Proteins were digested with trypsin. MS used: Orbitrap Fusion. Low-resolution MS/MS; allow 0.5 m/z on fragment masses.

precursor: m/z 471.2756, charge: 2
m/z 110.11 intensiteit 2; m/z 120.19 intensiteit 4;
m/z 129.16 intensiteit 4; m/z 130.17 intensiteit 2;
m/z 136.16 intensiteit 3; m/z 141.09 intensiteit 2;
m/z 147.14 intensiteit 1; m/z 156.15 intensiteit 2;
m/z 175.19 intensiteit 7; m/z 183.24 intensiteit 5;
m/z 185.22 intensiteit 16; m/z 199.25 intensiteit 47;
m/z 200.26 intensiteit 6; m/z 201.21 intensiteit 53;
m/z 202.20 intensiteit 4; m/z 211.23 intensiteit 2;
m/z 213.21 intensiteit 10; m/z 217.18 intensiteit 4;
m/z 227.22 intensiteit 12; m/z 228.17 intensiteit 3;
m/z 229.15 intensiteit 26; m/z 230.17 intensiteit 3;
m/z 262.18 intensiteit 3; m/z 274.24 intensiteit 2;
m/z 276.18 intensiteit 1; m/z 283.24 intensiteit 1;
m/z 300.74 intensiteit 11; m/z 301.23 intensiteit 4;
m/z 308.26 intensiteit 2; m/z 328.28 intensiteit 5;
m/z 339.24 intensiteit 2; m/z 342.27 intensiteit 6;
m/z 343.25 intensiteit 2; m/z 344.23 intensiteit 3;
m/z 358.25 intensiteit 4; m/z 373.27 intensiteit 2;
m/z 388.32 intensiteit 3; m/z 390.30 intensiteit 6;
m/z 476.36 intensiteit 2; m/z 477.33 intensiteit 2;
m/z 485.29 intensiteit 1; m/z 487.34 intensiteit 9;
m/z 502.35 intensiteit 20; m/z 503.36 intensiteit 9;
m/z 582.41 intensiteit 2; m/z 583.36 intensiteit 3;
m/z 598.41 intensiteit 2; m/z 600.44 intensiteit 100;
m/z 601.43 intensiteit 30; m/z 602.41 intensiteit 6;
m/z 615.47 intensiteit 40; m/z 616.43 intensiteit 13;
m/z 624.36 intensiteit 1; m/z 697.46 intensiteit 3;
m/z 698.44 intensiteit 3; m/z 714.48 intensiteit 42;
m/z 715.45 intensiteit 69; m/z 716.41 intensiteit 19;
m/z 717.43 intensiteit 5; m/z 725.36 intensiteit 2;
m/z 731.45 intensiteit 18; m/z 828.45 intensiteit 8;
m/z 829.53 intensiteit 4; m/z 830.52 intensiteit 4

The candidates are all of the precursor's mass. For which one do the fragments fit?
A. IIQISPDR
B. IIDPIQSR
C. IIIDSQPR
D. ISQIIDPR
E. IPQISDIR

Candidate B. b and y ions matched in the spectrum: 5 for A, 11 for B, 8 for C, 3 for D and 5 for E.

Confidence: 99%
Fragment annotation:
175.19: y1
262.18: y2
390.30: y3
503.36: y4
600.44: y5
300.74: y5^2
715.45: y6
358.25: y6^2
828.45: y7
227.22: b2
342.27: b3
373.27: y3-NH3
583.36: y5-NH3
697.46: y6-H2O
199.25: a2
601.43: y5+i
716.41: y6+i
829.53: y7+i